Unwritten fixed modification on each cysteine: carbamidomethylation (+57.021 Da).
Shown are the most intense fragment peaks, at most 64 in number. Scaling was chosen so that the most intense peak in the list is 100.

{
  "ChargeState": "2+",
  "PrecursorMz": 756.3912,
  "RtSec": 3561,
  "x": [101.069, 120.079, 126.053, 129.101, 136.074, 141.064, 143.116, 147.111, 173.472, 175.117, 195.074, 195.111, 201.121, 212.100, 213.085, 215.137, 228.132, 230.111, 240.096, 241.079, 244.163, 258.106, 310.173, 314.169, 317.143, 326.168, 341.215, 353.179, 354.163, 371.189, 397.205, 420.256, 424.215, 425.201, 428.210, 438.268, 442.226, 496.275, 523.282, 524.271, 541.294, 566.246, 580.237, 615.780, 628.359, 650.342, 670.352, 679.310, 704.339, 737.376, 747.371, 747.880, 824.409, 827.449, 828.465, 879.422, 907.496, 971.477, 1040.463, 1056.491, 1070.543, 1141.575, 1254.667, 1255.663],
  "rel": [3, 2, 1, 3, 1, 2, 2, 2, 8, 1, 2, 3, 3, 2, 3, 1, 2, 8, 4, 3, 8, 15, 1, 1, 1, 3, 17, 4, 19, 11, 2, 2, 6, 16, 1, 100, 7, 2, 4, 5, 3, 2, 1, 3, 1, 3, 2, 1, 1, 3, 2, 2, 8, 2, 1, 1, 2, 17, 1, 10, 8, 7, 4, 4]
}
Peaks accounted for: 147.11: y1 +K | 244.16: y2 +P | 341.22: y3 +P | 438.27: y4 +P | 650.34: y6 +PD | 737.38: y7 +S | 824.41: y8 +S | 971.48: y9 +F | 1070.54: y10 +V | 1141.58: y11 +A | 1254.67: y12 +L | 258.11: b2 +QE | 371.19: b3 +L | 442.23: b4 +A | 541.29: b5 +V | 129.10: y1-H2O | 420.26: y4-H2O | 240.10: b2-H2O | 241.08: b2-NH3 | 353.18: b3-H2O | 354.16: b3-NH3 | 424.22: b4-H2O | 425.20: b4-NH3 | 523.28: b5-H2O | 524.27: b5-NH3 | 670.35: b6-H2O | 1056.49: b10-H2O | 101.07: a1 | 230.11: a2 | 195.11: PP internal | 213.09: PD internal | 314.17: ELA internal | 120.08: imm. F | 1255.66: y12 isotope
Leading candidate: QELAVFSSPDPPPK (confidence 0.99)
Mods: none; Formula: C69H106N16O22; Calculated monoisotopic mass: 1510.7668 Da; Intensity explained: 85%; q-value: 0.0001

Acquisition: The biological source of the sample is Labeo rohita. Experimental condition: material: intestine tissue; treatment: vehicle (PBS injection); time: 48 hours post infection. The digestion used trypsin. The spectra come from Orbitrap Fusion, and fragmentation was by HCD.